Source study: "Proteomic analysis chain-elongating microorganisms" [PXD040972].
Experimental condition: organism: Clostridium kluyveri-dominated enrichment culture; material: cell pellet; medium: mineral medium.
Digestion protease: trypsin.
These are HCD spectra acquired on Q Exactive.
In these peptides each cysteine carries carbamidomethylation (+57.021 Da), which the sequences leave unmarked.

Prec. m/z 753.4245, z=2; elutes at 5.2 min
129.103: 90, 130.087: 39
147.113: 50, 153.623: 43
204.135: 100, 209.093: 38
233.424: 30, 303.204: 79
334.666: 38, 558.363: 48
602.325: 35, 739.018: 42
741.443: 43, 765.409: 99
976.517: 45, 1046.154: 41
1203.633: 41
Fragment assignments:
147.113  y1 +K
204.135  y2 +G
303.204  y3 +V
741.443  y7
765.409  b6
1203.633  b10
602.325  b10^2+
129.103  y1-18
130.087  y1-17
Proposed peptide: KKEQNHPIEVVGK
ID confidence: good
Molecular formula: C66H112N20O20
Monoisotopic mass: 1504.8362 Da
Share of listed intensity explained: 64%
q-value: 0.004
Measured neutral mass: 1504.834 Da
Order not fixed by the main ion series: K1-H6, P7-V10